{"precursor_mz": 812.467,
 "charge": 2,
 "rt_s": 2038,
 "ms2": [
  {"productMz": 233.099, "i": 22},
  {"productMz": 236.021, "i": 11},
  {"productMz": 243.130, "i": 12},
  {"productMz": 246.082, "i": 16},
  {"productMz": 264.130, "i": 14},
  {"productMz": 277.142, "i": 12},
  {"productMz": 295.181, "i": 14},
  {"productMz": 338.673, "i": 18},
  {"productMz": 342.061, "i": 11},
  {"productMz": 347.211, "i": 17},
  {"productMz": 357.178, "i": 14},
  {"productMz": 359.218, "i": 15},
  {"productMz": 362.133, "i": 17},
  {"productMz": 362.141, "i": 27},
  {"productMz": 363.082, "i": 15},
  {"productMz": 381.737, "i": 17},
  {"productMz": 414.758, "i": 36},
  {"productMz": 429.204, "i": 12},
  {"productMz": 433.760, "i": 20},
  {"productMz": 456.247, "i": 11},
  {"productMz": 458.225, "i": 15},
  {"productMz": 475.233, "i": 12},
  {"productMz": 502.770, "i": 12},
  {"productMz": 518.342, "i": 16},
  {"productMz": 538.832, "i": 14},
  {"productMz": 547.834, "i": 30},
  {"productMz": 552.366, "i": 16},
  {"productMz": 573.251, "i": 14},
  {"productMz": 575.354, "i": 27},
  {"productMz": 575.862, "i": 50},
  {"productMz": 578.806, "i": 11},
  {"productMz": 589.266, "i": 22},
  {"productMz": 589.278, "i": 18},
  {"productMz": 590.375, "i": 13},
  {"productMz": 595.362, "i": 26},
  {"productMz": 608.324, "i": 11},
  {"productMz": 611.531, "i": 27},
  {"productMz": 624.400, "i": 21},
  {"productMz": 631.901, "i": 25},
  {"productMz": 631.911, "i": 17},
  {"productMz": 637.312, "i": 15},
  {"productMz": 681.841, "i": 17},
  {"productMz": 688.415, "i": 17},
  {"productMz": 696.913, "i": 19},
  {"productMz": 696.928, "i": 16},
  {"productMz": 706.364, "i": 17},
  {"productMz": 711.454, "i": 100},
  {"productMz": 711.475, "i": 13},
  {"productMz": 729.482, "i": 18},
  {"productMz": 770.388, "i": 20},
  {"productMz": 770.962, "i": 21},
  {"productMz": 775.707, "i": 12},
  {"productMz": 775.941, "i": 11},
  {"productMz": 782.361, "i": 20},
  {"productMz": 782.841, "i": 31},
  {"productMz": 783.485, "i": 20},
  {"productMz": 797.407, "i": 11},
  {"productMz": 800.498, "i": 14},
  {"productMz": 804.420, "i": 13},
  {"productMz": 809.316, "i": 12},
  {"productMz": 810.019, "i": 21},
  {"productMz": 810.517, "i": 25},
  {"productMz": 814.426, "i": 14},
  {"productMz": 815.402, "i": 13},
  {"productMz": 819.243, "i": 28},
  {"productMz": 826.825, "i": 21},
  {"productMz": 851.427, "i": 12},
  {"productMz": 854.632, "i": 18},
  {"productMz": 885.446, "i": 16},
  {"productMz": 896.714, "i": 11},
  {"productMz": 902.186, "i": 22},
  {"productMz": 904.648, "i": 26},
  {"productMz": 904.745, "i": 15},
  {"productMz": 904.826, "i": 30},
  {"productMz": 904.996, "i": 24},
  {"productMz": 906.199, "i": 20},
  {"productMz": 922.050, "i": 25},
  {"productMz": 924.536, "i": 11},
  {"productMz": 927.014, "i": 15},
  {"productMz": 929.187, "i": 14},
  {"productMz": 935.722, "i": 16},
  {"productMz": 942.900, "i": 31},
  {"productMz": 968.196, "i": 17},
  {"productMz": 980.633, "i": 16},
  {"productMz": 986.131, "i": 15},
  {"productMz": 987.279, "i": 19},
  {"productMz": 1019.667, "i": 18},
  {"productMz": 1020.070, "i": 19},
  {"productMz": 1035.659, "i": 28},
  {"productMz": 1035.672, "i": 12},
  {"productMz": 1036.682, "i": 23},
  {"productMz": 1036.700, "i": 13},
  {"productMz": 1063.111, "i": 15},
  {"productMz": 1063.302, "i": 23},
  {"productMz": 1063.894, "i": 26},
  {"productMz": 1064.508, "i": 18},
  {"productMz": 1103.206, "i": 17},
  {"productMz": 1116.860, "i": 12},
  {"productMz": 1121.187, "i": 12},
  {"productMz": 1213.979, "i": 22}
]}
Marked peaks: y_6 at 711.45; y_7 at 810.52; y_9 at 1035.67; y_9^2+ at 518.34; y_10^2+ at 575.35; y_11^2+ at 631.90; b_2 at 233.10; b_3 at 362.14; b_5 at 589.27; b_7 at 814.43
Assignment: TMEINPKVPVNLLR [highly likely]
Modified residues: none; Matched intensity: 15%; Source protein: Cytoplasmic dynein 1 heavy chain 1 (Dync1h1, Q9JHU4); Location: 4125-4138; Species: Mus musculus; Stretches of unproven order: T1-M2, P6-K7, P9-R14

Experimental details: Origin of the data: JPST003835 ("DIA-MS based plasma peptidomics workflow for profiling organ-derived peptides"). Derived from Mus musculus. Endogenous peptide extraction from mouse plasma (6 µL equivalent) and organs (400 µg equivalent); timsTOF HT LC-MS with DDA and DIA acquisition; some liver DDA runs compare precursor charge ranges 1-5 and 2-5. Sample conditions: material: cerebellum; extract: endogenous peptide extract. These peptides were analyzed without prior protease digestion. Spectra from timsTOF HT.